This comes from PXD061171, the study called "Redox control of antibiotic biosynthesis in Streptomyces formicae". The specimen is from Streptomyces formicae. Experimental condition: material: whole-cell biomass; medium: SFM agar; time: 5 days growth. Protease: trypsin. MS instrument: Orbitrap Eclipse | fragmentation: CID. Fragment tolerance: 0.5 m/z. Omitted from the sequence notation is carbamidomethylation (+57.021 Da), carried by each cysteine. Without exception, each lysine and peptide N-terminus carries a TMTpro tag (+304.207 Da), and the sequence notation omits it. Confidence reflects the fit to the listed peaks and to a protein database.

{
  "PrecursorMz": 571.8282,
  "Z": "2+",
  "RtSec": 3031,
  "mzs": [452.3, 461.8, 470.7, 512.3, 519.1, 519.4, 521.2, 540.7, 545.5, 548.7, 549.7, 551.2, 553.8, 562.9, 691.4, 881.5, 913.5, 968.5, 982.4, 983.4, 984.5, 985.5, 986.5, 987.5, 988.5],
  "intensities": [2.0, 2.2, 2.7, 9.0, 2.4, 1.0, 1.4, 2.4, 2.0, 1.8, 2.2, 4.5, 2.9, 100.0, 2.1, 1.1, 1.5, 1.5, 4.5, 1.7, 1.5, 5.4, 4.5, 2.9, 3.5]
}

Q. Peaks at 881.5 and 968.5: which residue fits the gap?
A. A gap of 87.0 fits serine (S), residue mass 87.0.

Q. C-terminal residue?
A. Arginine [R].

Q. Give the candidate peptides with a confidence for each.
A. FVATSASR (almost certain)

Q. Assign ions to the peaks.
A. 691.4 y7; 452.3 b1 +F; 551.2 b2 +V; 881.5 b6; 968.5 b7 +S; 562.9 precursor-18(2+)

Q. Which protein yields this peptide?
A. Exopolyphosphatase (KY5_3290c, A0A291Q9R7), residues 79 to 86; number of other genes with the same peptide: 1.

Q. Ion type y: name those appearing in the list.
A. y7.